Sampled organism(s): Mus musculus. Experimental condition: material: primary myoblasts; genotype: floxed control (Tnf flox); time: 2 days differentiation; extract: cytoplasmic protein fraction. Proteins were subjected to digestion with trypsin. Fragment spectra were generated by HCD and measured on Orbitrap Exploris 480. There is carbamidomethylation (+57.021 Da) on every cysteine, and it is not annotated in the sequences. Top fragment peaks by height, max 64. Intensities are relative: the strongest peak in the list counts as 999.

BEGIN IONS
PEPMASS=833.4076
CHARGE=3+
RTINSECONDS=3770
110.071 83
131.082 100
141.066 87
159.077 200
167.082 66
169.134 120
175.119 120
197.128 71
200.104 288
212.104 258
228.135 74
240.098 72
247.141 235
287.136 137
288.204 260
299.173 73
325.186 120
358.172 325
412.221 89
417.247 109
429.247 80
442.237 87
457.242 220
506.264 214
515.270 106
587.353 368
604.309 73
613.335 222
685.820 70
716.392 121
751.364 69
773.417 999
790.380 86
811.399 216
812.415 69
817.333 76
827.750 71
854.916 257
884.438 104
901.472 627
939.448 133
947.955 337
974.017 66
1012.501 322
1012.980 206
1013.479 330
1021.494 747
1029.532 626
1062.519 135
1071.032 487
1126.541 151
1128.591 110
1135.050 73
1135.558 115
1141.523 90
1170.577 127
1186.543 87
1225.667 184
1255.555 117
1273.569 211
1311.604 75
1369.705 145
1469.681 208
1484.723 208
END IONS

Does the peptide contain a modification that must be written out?
Yes. To be listed: deamidation on N10.

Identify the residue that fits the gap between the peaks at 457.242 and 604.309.
The difference is 147.067, which corresponds to phenylalanine (F), residue mass 147.068.

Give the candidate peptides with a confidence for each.
#1 ASAQVFWSHN(+0.98)GSPVQQGEGLELR	98%

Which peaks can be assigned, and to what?
175.119 (y1), 288.204 (y2), 417.247 (y3), 587.353 (y5), 716.392 (y6), 773.417 (y7), 901.472 (y8), 1029.532 (y9), 515.270 (y9^2+), 1128.591 (y10), 1225.667 (y11), 613.335 (y11^2+), 1369.705 (y13), 1484.723 (y14), 811.399 (y15^2+), 854.916 (y16^2+), 947.955 (y17^2+), 1021.494 (y18^2+), 1071.032 (y19^2+), 1135.050 (y20^2+), 1170.577 (y21^2+), 159.077 (b2), 358.172 (b4), 457.242 (b5), 604.309 (b6), 790.380 (b7), 1186.543 (b11), 1273.569 (b12), 685.820 (b13^2+), 1469.681 (b14), 884.438 (y8-NH3), 442.237 (y8-H2O^2+), 1012.501 (y9-NH3), 506.264 (y9-H2O^2+), 939.448 (y17-NH3^2+), 1012.980 (y18-NH3^2+), 1062.519 (y19-NH3^2+), 1126.541 (y20-NH3^2+), 141.066 (b2-H2O), 212.104 (b3-H2O), 1255.555 (b12-H2O), 131.082 (a2), 429.247 (a5), 169.134 (internal PV-CO), 197.128 (internal PV), 200.104 (internal AQ), 228.135 (internal QV), 287.136 (internal SAQ), 299.173 (internal AQV), 325.186 (internal PVQ), 412.221 (internal SPVQ), 110.071 (Imm-H), 1013.479 (y18-NH3^2+ 13C), 1135.558 (y20^2+ 13C)

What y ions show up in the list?
y1, y2, y3, y5, y6, y7, y8, y9, y10, y11, y13, y14, y15, y16, y17, y18, y19, y20 and y21.

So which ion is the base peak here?
At m/z 773.417 the ion is y7, which denotes the last 7 residues (GEGLELR), charge 1+.

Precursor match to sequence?
Since the calculated m/z is 833.4068, the error works out to +0.9 ppm.